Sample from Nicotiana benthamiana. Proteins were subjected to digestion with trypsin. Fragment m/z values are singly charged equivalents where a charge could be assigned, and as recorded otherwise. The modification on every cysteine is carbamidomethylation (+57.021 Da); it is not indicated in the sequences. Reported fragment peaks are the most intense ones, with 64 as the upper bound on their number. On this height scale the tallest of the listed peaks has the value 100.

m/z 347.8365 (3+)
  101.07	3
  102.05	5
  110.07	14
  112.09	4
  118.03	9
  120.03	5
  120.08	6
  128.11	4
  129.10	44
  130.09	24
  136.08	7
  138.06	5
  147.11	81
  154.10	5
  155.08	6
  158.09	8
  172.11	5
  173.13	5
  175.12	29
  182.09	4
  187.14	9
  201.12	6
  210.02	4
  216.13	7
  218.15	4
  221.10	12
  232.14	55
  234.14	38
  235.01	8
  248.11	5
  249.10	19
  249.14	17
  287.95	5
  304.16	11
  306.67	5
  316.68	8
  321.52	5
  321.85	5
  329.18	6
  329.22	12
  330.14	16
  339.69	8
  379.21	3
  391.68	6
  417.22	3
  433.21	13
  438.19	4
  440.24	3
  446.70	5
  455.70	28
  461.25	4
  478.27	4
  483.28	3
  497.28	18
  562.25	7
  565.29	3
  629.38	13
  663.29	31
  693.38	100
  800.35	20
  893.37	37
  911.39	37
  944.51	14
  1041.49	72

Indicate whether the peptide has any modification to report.
Modifications to report: none.

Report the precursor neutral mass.
The value is 1040.488 Da, the product of (m/z − 1.00728) and 3.

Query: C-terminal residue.
R, arginine.

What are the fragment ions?
1041.49 is precursor+, 911.39 is y7-NH3+, 663.29 is y5+, 175.12 is y1+, 455.70 is y7-H2O++, 800.35 is y6+, 110.07 is H immonium, 433.21 is y3+, 304.16 is y2+, 158.09 is y1-NH3+, 562.25 is y4+, 391.68 is y6-H2O++, 102.05 is E immonium, 112.09 is R-NH3 immonium, 379.21 is b3+, 101.07 is Q immonium

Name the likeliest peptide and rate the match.
LQHTEEER
Confidence: high
Not ruled out: none

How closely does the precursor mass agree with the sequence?
Using the theoretical m/z of 347.8368, one obtains an error of -1.0 ppm.

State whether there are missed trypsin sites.
None were missed.

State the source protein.
Nuclear matrix constituent protein 1-like protein isoform X1 (LOC104233303, A0A1U7X2D8, Nicotiana sylvestris), residues 556 to 563 (not unique: other genes encoding it, 1).